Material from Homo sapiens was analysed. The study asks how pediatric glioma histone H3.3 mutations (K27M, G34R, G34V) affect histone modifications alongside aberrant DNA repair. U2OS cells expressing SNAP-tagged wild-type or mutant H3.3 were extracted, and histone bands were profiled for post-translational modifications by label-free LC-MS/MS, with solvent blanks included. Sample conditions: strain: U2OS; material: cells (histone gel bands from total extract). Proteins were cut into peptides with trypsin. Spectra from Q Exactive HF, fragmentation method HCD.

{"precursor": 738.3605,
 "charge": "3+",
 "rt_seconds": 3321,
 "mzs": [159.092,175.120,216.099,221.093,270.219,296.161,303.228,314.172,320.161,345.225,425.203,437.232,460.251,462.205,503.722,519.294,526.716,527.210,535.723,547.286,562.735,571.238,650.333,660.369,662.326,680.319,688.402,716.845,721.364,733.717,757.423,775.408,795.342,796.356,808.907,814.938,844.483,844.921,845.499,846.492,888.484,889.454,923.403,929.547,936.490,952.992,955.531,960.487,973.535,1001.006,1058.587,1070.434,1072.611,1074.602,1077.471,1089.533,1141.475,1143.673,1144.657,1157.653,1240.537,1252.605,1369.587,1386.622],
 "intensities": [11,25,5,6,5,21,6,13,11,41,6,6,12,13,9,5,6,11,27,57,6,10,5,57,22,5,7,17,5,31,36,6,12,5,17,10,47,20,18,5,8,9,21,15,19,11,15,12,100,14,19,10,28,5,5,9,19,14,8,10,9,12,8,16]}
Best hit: WLHNEDQM(+15.99)AVEK(+56.03)LSDGIR (90%)
Elemental formula: C95H149N27O32S; Calculated mass: 2212.0583 Da; Bond coverage: 13 of 17; Source protein: Transaldolase (TALDO1, P37837); Residues: 296-313; Protein's organism: Homo sapiens; Observed mass: 2212.060 Da; Order not shown by the fragments: W1-H3, N4-E5, G16-I17
Marked peaks: 159.092 -> imm. W, 175.120 -> y1, 296.161 -> internal-EK(+56.03)-H2O, 314.172 -> internal-EK(+56.03), 345.225 -> y3, 437.232 -> b3, 460.251 -> y4, 462.205 -> b7++, 526.716 -> b8-H2O++, 527.210 -> b8-NH3++, 535.723 -> b8++, 547.286 -> y5, 562.735 -> b9-NH3++, 571.238 -> b9++, 660.369 -> y6, 680.319 -> b5, 795.342 -> b6, 844.483 -> y7, 923.403 -> b7, 955.531 -> y8-H2O, 973.535 -> y8, 1070.434 -> b8, 1072.611 -> y9, 1077.471 -> b9-CH4SO, 1141.475 -> b9, 1240.537 -> b10, 1369.587 -> b11